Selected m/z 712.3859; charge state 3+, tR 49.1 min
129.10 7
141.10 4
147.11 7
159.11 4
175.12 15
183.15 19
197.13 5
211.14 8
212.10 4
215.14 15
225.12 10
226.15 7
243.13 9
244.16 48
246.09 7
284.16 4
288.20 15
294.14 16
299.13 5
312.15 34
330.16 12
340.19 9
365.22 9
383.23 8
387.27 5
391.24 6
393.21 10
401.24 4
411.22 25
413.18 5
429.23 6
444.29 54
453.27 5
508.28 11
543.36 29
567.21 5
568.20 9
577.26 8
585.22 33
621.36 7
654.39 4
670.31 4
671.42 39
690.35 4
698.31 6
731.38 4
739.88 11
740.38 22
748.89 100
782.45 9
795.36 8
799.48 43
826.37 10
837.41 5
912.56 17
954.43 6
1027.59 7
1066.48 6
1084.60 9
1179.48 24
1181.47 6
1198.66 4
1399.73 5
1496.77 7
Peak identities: 175.12: y1 +R, 288.20: y2 +I, 387.27: y3 +V, 444.29: y4 +G, 543.36: y5 +V, 671.42: y6 +Q, 799.48: y7 +Q, 912.56: y8 +I, 1027.59: y9 +D, 1084.60: y10 +G, 1198.66: y11 +N, 1399.73: y14 +GGS, 1496.77: y15 +P, 748.89: y15^2, 243.13: b2 +Q[+0.9840]L, 330.16: b3 +S, 429.23: b4 +V, 654.39: y6-NH3, 782.45: y7-NH3, 739.88: y15-H2O^2, 740.38: y15-NH3^2, 225.12: b2-H2O, 312.15: b3-H2O, 411.22: b4-H2O, 508.28: b5-H2O, 621.36: b6-H2O, 215.14: a2, 401.24: a4, 183.15: int. PI-CO, 197.13: int. VP, 211.14: int. PI, 212.10: int. PGG, 284.16: int. SVP, 299.13: int. PGGS, 365.22: int. PIPG, 413.18: int. PGGSN
Rank 1: Q[+0.9840]LSVPIPGGSNGDIQQVGVIR
Confidence: very high
PTMs: deamidation on Q1
Theoretical neutral mass: 2134.1382 Da
Precursor mass error: -1.1 ppm
Bond coverage: 16 of 20
Organism: Homo sapiens
Neutral mass: 2134.136 Da
Residues the ladder does not order: Q1-L2, P5-I6, G8-S10

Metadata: Source species: Homo sapiens. Enzymatic digestion was performed using trypsin. Fragmentation method: HCD.